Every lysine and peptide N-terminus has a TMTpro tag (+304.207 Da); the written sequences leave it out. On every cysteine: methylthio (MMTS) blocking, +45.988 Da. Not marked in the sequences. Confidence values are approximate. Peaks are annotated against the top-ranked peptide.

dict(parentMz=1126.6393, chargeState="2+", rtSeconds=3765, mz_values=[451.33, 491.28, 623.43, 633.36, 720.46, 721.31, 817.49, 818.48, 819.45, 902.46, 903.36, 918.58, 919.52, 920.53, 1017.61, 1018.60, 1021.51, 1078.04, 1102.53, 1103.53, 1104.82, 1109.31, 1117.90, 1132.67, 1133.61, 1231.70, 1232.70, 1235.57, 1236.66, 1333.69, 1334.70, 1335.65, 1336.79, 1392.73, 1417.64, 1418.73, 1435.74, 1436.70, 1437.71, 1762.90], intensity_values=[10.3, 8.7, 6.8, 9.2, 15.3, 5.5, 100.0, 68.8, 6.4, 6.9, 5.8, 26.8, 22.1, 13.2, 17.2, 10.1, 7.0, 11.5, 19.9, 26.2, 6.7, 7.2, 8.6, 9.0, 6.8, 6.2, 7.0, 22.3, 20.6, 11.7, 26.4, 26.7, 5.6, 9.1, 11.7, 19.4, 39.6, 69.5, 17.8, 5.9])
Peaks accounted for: 451.33: y(1) | 623.43: y(3) | 817.49: y(5) | 918.58: y(6) | 1017.61: y(7) | 1132.67: y(8) | 1231.70: y(9) | 491.28: b(2) | 633.36: b(4) | 920.53: b(7) | 1021.51: b(8) | 1235.57: b(10) | 1334.70: b(11) | 1435.74: b(12) | 902.46: b(7)-H2O | 1102.53: b(9)-H2O | 1417.64: b(12)-H2O | 1418.73: b(12)-NH3 | 720.46: y(4) or b(5) | 1117.90: precursor-H2O++ | 1018.60: y(7) isotope | 1133.61: y(8) isotope | 1236.66: b(10) isotope | 1335.65: b(11) isotope
ID: ADAASSLTVDVTPPTAK (prob. 0.99)
Elemental formula: C86[13C]14H168N20[15N]4O33 | Theoretical neutral mass: 2251.2557 Da | Precursor mass error: +3.7 ppm | Bonds covered: 10 of 16 | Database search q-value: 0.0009 | From protein: Golgi reassembly-stacking protein 2 (GORASP2, Q9H8Y8) | Protein positions: 404-420 | Protein's organism: Homo sapiens | Precursor neutral mass: 2251.264 Da

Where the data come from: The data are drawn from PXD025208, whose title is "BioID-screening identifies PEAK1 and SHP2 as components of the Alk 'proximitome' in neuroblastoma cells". organism=Homo sapiens. Sample details: strain: neuroblastoma cell line expressing inducible ALK-BirA*; material: cells; extract: streptavidin pull-down of biotinylated proteins. Enzymatic digestion was performed using trypsin. Instrument and fragmentation method: Orbitrap Fusion Lumos, CID. MS2 resolution: low (0.5 m/z tolerance).